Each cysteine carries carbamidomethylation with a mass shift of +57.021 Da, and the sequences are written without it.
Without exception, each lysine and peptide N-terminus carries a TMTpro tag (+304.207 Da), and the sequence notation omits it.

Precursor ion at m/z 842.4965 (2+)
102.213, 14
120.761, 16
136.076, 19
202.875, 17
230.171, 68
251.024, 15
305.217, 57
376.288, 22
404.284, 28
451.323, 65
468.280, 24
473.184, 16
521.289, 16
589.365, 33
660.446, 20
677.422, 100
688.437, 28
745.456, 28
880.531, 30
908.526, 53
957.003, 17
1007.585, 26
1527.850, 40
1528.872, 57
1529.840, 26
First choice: VGQVGYVPEK (fairly confident, 90%)
Mass error: -4.0 ppm
Explained intensity: 58%
Cleavages seen: 7 of 9
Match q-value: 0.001
Interpreted peaks: 677.422 (y(3)) | 451.323 (y(1)) | 305.217 (intact tag) | 908.526 (b(6)) | 589.365 (b(3)) | 880.531 (a(6)) | 688.437 (b(4)) | 745.456 (b(5)) | 404.284 (b(1)) | 1007.585 (b(7)) | 376.288 (a(1)) | 136.076 (imm(Y))

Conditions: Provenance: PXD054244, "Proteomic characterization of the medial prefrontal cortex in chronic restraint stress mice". Sample from Mus musculus. Sample conditions: material: medial prefrontal cortex. Protease: trypsin. Instrument used: Orbitrap Fusion Lumos.